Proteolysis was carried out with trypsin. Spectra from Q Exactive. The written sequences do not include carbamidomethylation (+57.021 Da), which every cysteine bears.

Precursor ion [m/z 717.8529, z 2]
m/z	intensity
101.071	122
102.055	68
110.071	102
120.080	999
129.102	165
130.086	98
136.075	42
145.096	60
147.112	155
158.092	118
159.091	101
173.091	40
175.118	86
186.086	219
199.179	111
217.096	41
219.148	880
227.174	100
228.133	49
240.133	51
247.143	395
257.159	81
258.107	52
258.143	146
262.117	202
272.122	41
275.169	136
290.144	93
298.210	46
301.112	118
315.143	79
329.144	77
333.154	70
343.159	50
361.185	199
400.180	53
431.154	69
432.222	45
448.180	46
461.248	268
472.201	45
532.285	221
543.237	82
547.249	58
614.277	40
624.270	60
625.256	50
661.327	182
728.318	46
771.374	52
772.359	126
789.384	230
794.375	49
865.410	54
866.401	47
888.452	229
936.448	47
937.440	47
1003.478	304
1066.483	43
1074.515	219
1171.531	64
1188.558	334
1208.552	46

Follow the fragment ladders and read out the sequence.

The precursor ion at m/z 717.8529 carries charge 2+, so its neutral mass is 1433.691 Da.

y ions, from the C-terminus, starting at water plus a proton (19.018):
y1 147.112: +128.094 = K
y2 275.169: +128.057 = Q
y3 461.248: +186.079 = W
y4 532.285: +71.037 = A
y5 661.327: +129.042 = E
y6 789.384: +128.057 = Q
y7 888.452: +99.068 = V
y8 1003.478: +115.026 = D
y9 1074.515: +71.037 = A
y10 1188.558: +114.043 = N
How far from the last y ion to MH+? 246.14 = possibly F + V (order not shown)

Take a proton (1.007) as the start and read the b series from the N-terminus:
b2 247.143: +246.136 = possibly F + V (order not shown)
b3 361.185: +114.042 = N
b4 432.222: +71.037 = A
b5 547.249: +115.027 = D

What the steps support is [246.136 Da]NADVQEAWQK; they leave the rest open.

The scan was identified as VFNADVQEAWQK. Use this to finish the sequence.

246.136 = VF (calculated 246.137)
Peptide mass: 1433.694 Da (calculated).

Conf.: high, 99%
Peak assignments: 101.071 (imm(Q)); 102.055 (imm(E)); 120.080 (imm(F)); 129.102 (y1-H2O+); 130.086 (y1-NH3+); 147.112 (y1+); 158.092 (int(NA-CO)); 159.091 (imm(W)); 186.086 (int(NA)); 219.148 (a2+); 228.133 (int(VQ)); 247.143 (b2+); 257.159 (y2-H2O+); 258.107 (int(QE)); 258.143 (y2-NH3+); 262.117 (int(FN)); 275.169 (y2+); 301.112 (int(NAD)); 315.143 (int(WQ)); 329.144 (int(QEA)); 333.154 (int(FNA)); 343.159 (int(DVQ)); 361.185 (b3+); 400.180 (int(NADV)); 432.222 (b4+); 448.180 (int(FNAD)); 461.248 (y3+); 472.201 (int(DVQE)); 532.285 (y4+); 547.249 (b5+); 661.327 (y5+); 771.374 (y6-H2O+); 772.359 (y6-NH3+); 789.384 (y6+); 888.452 (y7+); 1003.478 (y8+); 1074.515 (y9+); 1171.531 (y10-NH3+); 1188.558 (y10+)